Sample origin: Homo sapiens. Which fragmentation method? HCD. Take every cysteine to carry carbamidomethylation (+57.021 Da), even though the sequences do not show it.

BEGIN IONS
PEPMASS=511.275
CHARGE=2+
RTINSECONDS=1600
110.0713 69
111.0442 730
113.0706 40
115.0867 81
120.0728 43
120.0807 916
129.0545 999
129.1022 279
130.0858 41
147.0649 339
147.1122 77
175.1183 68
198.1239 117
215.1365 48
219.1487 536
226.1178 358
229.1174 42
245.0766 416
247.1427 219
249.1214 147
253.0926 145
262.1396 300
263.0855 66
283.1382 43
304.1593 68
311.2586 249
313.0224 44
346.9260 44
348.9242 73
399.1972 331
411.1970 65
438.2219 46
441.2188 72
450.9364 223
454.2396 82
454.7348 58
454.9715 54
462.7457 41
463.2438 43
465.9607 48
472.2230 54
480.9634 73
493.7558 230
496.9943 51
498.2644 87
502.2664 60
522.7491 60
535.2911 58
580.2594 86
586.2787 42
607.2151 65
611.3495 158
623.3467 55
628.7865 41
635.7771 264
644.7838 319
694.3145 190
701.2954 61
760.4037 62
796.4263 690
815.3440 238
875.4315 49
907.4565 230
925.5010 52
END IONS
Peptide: PQGQLVHDK, probability 0.99
Mods: none
Chemical formula: C44H72N14O14
Calculated monoisotopic mass: 1020.5352 Da
Matched intensity: 29%
Cleavages seen: 8 of 8
Observed mass: 1020.535 Da
Labelled peaks:
| m/z | ion |
|---|---|
| 147.1122 | y1 |
| 262.1396 | y2 |
| 399.1972 | y3 |
| 498.2644 | y4 |
| 611.3495 | y5 |
| 796.4263 | y7 |
| 462.7457 | y8^2 |
| 226.1178 | b2 |
| 283.1382 | b3 |
| 411.1970 | b4 |
| 623.3467 | b6 |
| 760.4037 | b7 |
| 875.4315 | b8 |
| 438.2219 | b8^2 |
| 129.1022 | y1-H2O |
| 130.0858 | y1-NH3 |
| 907.4565 | y8-NH3 |
| 198.1239 | a2 |
| 502.2664 | precursor-H2O^2 |
| 110.0713 | H immonium |
| 463.2438 | y8^2 M+1 |